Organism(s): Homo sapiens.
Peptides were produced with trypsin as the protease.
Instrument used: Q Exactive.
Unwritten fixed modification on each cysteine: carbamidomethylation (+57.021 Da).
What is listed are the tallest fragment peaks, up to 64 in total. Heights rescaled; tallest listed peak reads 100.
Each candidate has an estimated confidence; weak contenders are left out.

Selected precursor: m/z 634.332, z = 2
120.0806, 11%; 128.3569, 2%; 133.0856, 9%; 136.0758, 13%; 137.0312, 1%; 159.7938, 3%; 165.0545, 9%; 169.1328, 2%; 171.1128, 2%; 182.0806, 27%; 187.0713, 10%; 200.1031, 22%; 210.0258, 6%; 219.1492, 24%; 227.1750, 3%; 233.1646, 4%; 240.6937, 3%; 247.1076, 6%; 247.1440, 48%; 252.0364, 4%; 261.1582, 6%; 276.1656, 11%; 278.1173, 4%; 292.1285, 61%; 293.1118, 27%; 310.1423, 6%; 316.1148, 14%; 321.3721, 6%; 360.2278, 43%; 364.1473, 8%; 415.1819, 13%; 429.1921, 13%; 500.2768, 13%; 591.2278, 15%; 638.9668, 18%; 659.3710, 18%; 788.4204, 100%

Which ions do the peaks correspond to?
b(7)+	788.4204
y(2)-H2O+	292.1285
b(2)+	247.1440
b(3)+	360.2278
y(1)+	182.0806
y(2)-NH3+	293.1118
a(2)+	219.1492
int. AQ	200.1031
b(6)+	659.3710
int. GEE	316.1148
Imm-Y	136.0758
int. GEEV	415.1819
Imm-F	120.0806
int. GE	187.0713
y(3)-NH3+	364.1473
int. FL	261.1582
y(2)+	310.1423
int. FL-CO	233.1646
int. LL	227.1750
int. LG	171.1128

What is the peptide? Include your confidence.
  VFLLGEEVAQY (prob. 99%)